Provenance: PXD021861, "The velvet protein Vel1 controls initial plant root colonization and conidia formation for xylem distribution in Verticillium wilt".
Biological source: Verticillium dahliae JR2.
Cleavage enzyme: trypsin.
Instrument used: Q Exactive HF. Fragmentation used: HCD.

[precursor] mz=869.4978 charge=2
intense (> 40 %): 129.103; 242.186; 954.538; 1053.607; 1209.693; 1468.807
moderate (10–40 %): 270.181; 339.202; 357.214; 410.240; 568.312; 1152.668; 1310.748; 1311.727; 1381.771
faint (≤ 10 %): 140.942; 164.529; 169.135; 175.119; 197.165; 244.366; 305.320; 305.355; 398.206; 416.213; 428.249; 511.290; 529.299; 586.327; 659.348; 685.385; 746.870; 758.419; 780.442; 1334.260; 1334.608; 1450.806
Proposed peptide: [Carbamidomethyl]-VISATGVVPVVNQIER
Conf.: likely, 65%
Alternatives: n/a
Observed mass: 1736.981 Da
Marked peaks: {"y1 +R": 175.119, "y5": 659.348, "y6 +V": 758.419, "y8 +PV": 954.538, "y9 +V": 1053.607, "y10 +V": 1152.668, "y11 +G": 1209.693, "y12 +T": 1310.748, "y13 +A": 1381.771, "y14 +S": 1468.807, "b2 +[Carbamidomethyl]-VI": 270.181, "b3 +S": 357.214, "b4 +A": 428.249, "b5 +T": 529.299, "b6 +G": 586.327, "b7 +V": 685.385, "y14-H2O": 1450.806, "b3-H2O": 339.202, "b4-H2O": 410.240, "b5-H2O": 511.290, "b6-H2O": 568.312, "a1": 129.103, "a2": 242.186}